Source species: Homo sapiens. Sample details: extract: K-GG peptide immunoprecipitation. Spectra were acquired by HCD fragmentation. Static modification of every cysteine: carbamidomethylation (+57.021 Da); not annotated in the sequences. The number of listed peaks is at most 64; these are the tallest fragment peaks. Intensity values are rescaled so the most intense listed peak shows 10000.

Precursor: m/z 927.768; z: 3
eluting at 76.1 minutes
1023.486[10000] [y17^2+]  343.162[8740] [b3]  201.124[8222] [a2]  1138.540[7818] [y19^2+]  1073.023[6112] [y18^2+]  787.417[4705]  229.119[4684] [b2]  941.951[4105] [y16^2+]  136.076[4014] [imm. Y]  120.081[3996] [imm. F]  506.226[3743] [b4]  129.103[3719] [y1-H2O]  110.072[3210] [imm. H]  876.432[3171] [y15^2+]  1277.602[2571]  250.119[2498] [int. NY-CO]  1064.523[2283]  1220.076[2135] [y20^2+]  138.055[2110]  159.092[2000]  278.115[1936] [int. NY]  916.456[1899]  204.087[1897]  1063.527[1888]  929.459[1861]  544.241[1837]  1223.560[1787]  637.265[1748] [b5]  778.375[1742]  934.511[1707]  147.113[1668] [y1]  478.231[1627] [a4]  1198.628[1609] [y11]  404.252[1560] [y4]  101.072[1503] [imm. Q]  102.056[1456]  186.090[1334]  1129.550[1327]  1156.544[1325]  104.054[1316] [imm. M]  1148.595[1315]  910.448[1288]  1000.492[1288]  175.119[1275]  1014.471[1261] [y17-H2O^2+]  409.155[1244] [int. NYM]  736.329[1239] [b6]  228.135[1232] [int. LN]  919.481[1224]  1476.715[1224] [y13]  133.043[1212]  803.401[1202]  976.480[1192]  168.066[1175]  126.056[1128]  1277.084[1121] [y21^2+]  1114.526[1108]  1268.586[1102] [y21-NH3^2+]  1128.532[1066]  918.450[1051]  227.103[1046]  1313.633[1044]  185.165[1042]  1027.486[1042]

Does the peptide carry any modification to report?
No, none to report.

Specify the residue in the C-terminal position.
Residue: lysine (K).

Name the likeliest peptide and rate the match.
DLNYMVYMFQYDSTHGKFHGTVK
Probability: 0.99

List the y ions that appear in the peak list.
y1, y4, y11, y13, y15, y16, y17, y18, y19, y20 and y21.

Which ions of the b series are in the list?
b2, b3, b4, b5 and b6.